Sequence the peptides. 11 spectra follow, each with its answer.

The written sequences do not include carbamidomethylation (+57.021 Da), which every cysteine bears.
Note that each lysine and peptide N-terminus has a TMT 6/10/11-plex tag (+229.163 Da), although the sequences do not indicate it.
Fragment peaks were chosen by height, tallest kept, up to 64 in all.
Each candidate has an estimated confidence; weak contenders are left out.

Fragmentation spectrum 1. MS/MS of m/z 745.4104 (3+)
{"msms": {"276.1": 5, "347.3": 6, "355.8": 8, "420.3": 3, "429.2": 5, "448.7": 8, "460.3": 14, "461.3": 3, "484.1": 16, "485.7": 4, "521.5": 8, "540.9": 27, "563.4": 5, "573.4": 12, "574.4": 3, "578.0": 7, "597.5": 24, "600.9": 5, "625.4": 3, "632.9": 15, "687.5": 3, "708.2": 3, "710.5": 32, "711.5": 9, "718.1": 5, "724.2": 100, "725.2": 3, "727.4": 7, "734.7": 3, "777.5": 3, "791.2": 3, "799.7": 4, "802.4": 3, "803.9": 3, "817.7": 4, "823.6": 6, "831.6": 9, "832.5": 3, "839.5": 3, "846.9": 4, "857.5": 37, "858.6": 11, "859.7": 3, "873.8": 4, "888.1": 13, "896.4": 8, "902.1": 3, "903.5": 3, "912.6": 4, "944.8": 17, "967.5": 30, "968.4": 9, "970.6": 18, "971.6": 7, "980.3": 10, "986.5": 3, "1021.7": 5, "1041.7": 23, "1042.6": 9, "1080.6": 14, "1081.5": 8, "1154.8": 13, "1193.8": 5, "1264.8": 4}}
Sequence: GM[+15.9949]EFEGAIIALFHLLATR, 99%
Annotation: y2 276.1; y3 347.3; y6++ or b4++ 355.8; y4 460.3; y4 isotope 461.3; y9++ 521.5; b8++ 540.9; b3 563.4; y5 573.4; y5 isotope 574.4; y10++ 578.0; b9++ 597.5; b10++ 632.9; y6 710.5; y6 isotope 711.5; b13++ 831.6; y7 857.5; y7 isotope 858.6; b14++ 888.1; b6 896.4; b15++ 944.8; b7 967.5; b7 isotope 968.4; y8 970.6; y8 isotope 971.6; b16++ 980.3; y9 1041.7; y9 isotope 1042.6; b8 1080.6; b8 isotope 1081.5; y10 1154.8; b9 1193.8; b10 1264.8

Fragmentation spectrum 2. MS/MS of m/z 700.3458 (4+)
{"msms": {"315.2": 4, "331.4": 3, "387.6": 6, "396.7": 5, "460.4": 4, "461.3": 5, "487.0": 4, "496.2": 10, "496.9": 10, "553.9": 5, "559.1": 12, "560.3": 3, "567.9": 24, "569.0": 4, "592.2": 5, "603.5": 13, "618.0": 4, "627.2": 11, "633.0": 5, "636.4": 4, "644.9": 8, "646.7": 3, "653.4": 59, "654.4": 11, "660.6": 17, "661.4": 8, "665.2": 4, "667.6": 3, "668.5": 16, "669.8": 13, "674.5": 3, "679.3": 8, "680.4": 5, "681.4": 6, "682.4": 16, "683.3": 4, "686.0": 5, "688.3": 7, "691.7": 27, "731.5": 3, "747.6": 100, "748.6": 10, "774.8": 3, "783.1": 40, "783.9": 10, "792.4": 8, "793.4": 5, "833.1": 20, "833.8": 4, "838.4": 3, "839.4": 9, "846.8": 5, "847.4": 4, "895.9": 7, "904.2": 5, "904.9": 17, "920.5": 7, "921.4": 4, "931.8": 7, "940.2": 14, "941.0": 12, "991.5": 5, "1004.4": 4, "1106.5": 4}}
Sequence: TSSSSLQADQASSNAPGPRPSSGSHR, 99%
Annotation: b1 331.4; y11++ 567.9; b4 592.2; y12++ or y18+++ 603.5; y19+++ 627.2; b11++ 653.4; y13++ 660.6; y20+++ 669.8; b5 679.3; y15++ 747.6; y16++ 783.1; b6 792.4; b6 isotope 793.4; b15++ 833.1; y18++ 904.9; b7 920.5; b7 isotope 921.4; y19++ 940.2; b8 991.5; b9 1106.5

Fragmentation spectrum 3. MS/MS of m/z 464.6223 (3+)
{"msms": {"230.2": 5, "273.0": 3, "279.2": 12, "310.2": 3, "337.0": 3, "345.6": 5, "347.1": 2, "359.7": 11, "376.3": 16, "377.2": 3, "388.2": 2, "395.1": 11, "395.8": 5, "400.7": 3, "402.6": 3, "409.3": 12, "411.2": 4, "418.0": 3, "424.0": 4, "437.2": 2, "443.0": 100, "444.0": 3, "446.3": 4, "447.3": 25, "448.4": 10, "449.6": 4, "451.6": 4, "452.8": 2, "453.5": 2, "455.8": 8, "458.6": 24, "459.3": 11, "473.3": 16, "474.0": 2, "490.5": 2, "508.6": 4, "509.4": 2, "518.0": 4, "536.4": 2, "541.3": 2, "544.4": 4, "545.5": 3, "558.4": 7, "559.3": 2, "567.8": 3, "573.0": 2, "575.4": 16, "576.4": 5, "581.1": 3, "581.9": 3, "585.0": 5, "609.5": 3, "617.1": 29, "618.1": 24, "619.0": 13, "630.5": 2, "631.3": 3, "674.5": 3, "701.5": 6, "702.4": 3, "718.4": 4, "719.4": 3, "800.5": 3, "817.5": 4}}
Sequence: RGGFAVQAK, 99%
Annotation: b5++ 359.7; y1 376.3; y1 isotope 377.2; b6++ 409.3; b2 443.0; b2 isotope 444.0; y2 447.3; y2 isotope 448.4; prec-H2O+++ 458.6; b7++ 473.3; y3 575.4; y3 isotope 576.4; y4 674.5; b5 718.4; b6 817.5

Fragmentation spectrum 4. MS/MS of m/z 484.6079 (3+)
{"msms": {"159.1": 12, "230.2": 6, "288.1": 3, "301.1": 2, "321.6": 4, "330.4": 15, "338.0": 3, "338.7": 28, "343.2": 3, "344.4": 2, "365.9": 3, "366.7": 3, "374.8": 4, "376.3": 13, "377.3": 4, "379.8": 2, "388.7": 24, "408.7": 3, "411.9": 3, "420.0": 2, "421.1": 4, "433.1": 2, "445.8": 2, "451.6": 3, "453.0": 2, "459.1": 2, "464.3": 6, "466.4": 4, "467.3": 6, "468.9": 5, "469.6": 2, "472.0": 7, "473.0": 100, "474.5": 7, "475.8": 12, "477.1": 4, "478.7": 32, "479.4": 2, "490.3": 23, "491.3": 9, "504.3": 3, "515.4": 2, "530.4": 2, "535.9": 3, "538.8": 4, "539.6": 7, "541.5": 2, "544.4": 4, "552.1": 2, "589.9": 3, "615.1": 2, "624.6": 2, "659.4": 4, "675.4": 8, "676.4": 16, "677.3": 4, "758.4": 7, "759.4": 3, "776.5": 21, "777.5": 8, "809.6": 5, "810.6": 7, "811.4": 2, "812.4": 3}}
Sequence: TVNMTWNK, 98%
Annotation: immonium W 159.1; y1 376.3; y1 isotope 377.3; b5++ 388.7; b6-H2O++ 473.0; prec-H2O+++ 478.7; y2 490.3; y2 isotope 491.3; b7++ 538.8; b3 544.4; y3-NH3 659.4; b4 675.4; y3 676.4; y3 isotope 677.3; b5-H2O 758.4; b5-H2O isotope 759.4; b5 776.5

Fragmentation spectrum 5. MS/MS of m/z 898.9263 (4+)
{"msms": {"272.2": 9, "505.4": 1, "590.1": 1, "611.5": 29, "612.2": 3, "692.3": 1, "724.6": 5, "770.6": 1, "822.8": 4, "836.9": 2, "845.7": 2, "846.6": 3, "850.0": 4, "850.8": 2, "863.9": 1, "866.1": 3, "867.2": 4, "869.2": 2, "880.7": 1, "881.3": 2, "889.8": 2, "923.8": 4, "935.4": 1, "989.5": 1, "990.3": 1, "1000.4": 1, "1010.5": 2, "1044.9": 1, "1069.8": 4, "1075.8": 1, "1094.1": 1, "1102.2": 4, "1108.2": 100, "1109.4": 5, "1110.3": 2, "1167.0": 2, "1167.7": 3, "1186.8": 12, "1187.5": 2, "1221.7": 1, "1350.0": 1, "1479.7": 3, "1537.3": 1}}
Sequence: VQIPVSRPDPEPVSDNEEDSYDEEIHDPR, 90%
Annotation: y2 272.2; b9++ 611.5; b11++ 724.6; b13++ 822.8; b15++ 923.8; b26+++ 1069.8; b27+++ 1108.2; b19++ 1167.0; y20++ 1186.8

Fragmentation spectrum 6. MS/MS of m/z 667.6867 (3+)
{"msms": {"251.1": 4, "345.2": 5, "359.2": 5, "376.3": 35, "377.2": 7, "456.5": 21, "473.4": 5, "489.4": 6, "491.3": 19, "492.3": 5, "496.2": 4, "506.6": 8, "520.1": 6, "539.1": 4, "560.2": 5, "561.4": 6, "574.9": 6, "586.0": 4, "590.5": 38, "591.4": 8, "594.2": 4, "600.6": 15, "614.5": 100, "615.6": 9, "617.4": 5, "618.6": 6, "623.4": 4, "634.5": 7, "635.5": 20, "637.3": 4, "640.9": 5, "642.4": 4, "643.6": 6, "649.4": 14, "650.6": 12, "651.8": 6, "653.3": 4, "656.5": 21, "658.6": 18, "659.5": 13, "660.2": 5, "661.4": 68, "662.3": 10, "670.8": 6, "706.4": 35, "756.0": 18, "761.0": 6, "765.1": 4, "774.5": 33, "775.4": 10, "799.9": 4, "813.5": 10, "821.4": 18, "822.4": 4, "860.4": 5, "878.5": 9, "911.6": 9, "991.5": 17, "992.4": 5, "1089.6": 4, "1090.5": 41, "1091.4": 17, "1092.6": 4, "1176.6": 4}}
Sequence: CSDNDGIVHIAVDK, 99%
Annotation: y1 376.3; y1 isotope 377.2; y6++ 456.5; y2-H2O 473.4; y2 491.3; y2 isotope 492.3; b7++ 496.2; y3 590.5; y3 isotope 591.4; b9++ 614.5; y4 661.4; y4 isotope 662.3; b10++ 670.8; b11++ or b4 706.4; b12++ 756.0; y5 774.5; y5 isotope 775.4; b13++ 813.5; b5 821.4; b5 isotope 822.4; b6-H2O 860.4; y6 911.6; b7 991.5; b7 isotope 992.4; b8 1090.5; b8 isotope 1091.4

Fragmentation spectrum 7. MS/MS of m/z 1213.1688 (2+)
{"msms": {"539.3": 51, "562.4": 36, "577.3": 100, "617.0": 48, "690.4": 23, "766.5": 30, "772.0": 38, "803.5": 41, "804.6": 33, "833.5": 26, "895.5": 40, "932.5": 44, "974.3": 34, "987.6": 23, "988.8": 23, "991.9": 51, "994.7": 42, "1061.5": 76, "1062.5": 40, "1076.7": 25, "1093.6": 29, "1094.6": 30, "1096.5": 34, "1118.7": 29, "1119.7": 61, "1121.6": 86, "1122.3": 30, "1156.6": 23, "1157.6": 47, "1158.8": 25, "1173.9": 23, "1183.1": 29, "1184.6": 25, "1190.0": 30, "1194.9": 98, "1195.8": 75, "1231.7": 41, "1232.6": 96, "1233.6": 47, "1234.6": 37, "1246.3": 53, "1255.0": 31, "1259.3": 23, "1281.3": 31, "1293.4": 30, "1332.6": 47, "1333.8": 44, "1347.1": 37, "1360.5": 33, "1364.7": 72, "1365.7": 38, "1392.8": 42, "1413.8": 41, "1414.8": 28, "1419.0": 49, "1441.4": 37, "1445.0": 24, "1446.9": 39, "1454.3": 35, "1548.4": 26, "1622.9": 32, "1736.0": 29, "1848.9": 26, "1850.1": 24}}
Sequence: MTDLLEEGITVVENIYK, 99%
Annotation: y2 539.3; b3 577.3; b4 690.4; y4 766.5; b5 803.5; y5 895.5; b6 932.5; y6 994.7; b7 1061.5; b7 isotope 1062.5; y7-NH3 1076.7; y7 1093.6; b8 1118.7; b9 1231.7; b10 1332.6; b10 isotope 1333.8; y10 1364.7; y10 isotope 1365.7; b11-H2O 1413.8; b11-H2O isotope 1414.8; y12 1622.9; y13 1736.0; y14 1848.9; y14 isotope 1850.1

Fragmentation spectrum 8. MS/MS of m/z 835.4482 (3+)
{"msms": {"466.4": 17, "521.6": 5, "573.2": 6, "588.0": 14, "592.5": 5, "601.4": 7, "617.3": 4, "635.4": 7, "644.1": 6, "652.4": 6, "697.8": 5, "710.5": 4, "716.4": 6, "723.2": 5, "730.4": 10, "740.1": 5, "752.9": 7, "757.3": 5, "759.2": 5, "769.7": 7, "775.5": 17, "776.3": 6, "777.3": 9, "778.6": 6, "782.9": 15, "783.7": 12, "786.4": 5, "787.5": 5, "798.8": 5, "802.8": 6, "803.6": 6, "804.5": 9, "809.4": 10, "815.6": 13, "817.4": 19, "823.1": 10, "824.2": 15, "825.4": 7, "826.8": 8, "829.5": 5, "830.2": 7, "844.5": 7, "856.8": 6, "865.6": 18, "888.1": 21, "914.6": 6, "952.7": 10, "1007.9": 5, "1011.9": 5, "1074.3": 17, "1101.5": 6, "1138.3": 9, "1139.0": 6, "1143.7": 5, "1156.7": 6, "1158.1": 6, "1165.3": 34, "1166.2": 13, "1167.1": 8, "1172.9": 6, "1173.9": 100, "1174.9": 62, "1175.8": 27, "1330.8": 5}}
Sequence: GAGGEENKENERPSAGSK, 99%
Annotation: y7++ 466.4; y9++ 588.0; y10++ 652.4; b6 730.4; y6 775.5; b11++ 787.5; b7 844.5; b12++ 865.6; y12++ 888.1; y13++ 952.7; y16++ 1074.3; a8 1173.9; b9 1330.8

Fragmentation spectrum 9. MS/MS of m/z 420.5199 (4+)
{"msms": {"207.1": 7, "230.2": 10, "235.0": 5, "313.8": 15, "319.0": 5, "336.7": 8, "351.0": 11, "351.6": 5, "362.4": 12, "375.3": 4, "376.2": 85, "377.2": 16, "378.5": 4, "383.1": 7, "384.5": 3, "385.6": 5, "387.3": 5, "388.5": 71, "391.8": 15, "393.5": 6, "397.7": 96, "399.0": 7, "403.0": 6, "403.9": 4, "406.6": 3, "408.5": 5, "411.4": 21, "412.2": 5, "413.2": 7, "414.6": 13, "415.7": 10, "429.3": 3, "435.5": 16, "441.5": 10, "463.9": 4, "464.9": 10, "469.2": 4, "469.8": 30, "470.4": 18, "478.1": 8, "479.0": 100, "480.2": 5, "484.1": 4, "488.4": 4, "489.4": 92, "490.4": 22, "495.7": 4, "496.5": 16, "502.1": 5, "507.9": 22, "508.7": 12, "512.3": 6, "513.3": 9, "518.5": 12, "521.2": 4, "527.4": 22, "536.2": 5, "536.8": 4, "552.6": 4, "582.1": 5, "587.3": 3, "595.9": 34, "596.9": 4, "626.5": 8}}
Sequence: NKPASPHIK, 99%
Annotation: y3++ 313.8; y4++ 362.4; y1 376.2; y1 isotope 377.2; b7+++ 397.7; b4++ or b8+++ 435.5; y6++ 441.5; b5-H2O++ 469.8; b5++ 479.0; y2 489.4; y2 isotope 490.4; b6-H2O++ 518.5; b6++ 527.4; b7++ 595.9; y3 626.5

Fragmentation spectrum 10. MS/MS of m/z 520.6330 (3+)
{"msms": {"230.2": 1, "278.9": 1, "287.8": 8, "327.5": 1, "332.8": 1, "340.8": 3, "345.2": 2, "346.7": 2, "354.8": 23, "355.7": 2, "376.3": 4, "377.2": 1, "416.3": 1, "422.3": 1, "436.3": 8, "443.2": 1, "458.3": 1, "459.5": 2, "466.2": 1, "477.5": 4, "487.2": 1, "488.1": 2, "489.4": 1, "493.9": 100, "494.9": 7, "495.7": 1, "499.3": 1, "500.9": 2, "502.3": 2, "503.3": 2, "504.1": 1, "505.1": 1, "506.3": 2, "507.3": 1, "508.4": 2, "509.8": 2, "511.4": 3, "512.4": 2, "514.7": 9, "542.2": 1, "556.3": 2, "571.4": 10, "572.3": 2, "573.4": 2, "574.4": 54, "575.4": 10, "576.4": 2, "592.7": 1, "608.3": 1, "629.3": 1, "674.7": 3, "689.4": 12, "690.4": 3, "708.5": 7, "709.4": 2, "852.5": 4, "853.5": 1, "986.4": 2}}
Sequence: DIIHYDPTK, 99%
Annotation: y3++ 287.8; b4++ 354.8; y1 376.3; y1 isotope 377.2; b5++ 436.3; y2 477.5; b6++ 493.9; prec-H2O+++ 514.7; b3 571.4; b3 isotope 572.3; y3 574.4; y3 isotope 575.4; y4 689.4; b4 708.5; b4 isotope 709.4; y5 852.5; b6 986.4

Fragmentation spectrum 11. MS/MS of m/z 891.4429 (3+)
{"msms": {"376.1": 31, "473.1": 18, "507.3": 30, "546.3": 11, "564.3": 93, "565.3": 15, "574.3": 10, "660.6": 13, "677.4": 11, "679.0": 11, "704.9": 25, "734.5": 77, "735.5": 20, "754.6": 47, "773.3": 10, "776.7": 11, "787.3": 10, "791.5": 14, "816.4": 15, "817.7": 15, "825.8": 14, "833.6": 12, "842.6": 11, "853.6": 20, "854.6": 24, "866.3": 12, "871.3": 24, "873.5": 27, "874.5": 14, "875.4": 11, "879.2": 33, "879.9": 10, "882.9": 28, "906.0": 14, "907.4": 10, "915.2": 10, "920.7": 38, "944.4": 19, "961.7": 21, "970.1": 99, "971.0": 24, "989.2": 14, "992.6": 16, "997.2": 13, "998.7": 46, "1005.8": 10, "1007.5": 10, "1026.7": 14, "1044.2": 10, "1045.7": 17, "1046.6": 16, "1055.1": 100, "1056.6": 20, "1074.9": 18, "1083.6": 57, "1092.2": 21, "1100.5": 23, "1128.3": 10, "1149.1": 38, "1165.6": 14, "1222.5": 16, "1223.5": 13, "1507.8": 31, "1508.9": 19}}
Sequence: AASVQEEFMDAVCDGVGLGMK, 99%
Annotation: y1 376.1; y2 507.3; y3-H2O or b8++ 546.3; y3 564.3; y3 isotope 565.3; y4 677.4; b11++ 704.9; y5 734.5; y5 isotope 735.5; b12++ 754.6; y13++ 791.5; y6-NH3 816.4; y6 833.6; y7-NH3 873.5; y7-NH3 isotope 874.5; b14-H2O++ 882.9; b15++ 920.7; b7 944.4; b16++ 970.1; b17++ 998.7; b18++ 1055.1; b19++ 1083.6; b20++ 1149.1; y9 1165.6; b9 1222.5; b9 isotope 1223.5; b12 1507.8; b12 isotope 1508.9

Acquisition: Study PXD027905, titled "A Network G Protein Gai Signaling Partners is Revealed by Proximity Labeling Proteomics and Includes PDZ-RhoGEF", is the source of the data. The sample was sourced from Homo sapiens. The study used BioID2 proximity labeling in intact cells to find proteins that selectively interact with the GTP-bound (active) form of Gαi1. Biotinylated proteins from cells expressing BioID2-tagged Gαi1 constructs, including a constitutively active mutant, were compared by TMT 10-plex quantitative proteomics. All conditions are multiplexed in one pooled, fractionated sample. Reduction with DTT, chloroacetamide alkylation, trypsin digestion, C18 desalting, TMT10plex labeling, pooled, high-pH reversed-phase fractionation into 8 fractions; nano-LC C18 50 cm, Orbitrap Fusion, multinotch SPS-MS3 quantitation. Proteolytic enzyme: trypsin. Tandem mass spectra were obtained on Orbitrap Fusion by means of CID fragmentation. Fragment tolerance: 0.5 m/z.